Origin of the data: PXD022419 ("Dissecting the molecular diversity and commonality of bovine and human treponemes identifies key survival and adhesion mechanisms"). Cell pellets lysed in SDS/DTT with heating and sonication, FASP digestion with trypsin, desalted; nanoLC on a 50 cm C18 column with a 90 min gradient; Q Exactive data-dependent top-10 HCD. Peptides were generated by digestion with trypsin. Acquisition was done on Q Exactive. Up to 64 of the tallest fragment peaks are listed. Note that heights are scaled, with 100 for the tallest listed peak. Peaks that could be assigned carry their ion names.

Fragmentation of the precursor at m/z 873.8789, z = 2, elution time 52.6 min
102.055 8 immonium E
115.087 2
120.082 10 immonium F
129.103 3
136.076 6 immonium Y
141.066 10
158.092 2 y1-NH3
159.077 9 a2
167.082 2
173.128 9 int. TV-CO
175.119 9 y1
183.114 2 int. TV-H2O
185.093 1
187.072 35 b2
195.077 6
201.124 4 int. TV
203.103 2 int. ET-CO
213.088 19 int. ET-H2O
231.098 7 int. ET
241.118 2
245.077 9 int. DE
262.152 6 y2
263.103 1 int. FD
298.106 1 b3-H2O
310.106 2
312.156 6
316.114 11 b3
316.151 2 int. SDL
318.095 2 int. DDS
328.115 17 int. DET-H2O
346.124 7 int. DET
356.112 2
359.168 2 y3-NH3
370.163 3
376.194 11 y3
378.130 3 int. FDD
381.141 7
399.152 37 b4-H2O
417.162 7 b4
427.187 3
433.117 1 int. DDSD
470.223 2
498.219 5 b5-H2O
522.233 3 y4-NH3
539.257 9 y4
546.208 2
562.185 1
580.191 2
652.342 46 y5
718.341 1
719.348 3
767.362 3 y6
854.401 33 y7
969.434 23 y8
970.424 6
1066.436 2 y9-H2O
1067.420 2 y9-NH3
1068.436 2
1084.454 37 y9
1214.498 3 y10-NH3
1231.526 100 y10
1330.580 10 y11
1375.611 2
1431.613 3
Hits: {"ADETVFDDSDLYNSR": "99%"}
Molecular formula: C73H107N19O31; Calculated mass: 1745.7380 Da; Precursor mass error: +3.0 ppm; Intensity explained: 87%; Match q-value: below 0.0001; Source protein: Pentapeptide repeat family protein (FUT82_07005, A0A0B7H1J5); Measured neutral mass: 1745.743 Da; Order taken from the database: A1-D2